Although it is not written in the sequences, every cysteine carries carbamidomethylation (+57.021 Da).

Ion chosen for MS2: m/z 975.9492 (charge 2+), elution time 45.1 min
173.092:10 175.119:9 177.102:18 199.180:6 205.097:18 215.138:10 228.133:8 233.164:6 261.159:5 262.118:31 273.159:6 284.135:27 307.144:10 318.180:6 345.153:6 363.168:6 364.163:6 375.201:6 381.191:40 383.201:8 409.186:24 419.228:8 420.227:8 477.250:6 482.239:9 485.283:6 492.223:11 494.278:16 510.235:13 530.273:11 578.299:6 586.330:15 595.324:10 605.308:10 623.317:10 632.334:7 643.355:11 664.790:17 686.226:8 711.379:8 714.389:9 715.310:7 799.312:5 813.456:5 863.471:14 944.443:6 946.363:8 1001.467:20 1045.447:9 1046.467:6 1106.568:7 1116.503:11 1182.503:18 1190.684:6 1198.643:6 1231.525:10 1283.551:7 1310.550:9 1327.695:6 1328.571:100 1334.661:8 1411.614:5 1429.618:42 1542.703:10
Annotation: y2+ +HQ = 284.135, y3+ +V = 383.201, y4+ +F = 530.273, y5+ +L = 643.355, y8+ +GED = 944.443, y9+ +G = 1001.467, y10+ +D = 1116.503, y11+ +D = 1231.525, y12+ +P = 1328.571, y12++ = 664.790, y13+ +T = 1429.618, y13++ = 715.310, y14+ +I = 1542.703, b2+ +GF = 205.097, b3+ +G = 262.118, b4+ +F = 409.186, b6+ +IT = 623.317, y12-H2O+ = 1310.550, y13-H2O+ = 1411.614, b6-H2O+ = 605.308, a2+ = 177.102, a4+ = 381.191, a6+ = 595.324, IT internal = 215.138, FI-CO internal = 233.164, FI internal = 261.159, GFI internal = 318.180, GFIT internal = 419.228
Potential peptides:
- GFGFITPDDGGEDLFVHQ, 0.99
Precursor error: +2.2 ppm; Explained intensity: 62%; Backbone bonds with an ion: 13 of 17; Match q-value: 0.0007; Neutral mass: 1949.884 Da; Termini: one end was not made by the enzyme; Residues the ladder does not order: G1-F2, G11-D13, H17-Q18

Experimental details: The sample was sourced from Nicotiana benthamiana. The proteins were cleaved with trypsin. Fragmentation: HCD; instrument: Q Exactive.